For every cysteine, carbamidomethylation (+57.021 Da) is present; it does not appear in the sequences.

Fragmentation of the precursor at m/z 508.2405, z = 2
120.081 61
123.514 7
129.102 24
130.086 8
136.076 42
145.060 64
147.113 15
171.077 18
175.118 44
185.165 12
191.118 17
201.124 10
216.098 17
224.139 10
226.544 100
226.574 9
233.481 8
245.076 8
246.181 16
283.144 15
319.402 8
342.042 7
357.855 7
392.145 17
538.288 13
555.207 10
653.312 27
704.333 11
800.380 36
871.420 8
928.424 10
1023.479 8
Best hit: SGAFDEYVK - 99%
Modified residues: none
Elemental formula: C46H66N10O16
Calculated monoisotopic mass: 1014.4658 Da
Precursor mass error: +0.6 ppm
Backbone bonds with an ion: 6 of 8
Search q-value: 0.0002
Protein match: NAD-binding protein (FOMPIDRAFT_162620, S8F2T9)
Measured neutral mass: 1014.466 Da
Ions assigned:
* 145.060 = b2
* 120.081 = imm F
* 136.076 = imm Y
* 800.380 = y6
* 653.312 = y5
* 129.102 = y1-H2O
* 216.098 = b3
* 392.145 = internal FDE
* 246.181 = y2
* 147.113 = y1
* 538.288 = y4
* 555.207 = internal FDEY
* 871.420 = y7
* 245.076 = internal DE
* 130.086 = y1-NH3

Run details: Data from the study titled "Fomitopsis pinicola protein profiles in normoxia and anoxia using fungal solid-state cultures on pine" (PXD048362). The specimen is from Fomitopsis pinicola. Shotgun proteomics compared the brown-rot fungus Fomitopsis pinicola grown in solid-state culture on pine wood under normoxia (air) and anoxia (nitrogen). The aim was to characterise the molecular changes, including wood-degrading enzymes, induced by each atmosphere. The protein sample was treated with trypsin for digestion. Data were collected on Orbitrap Exploris 480.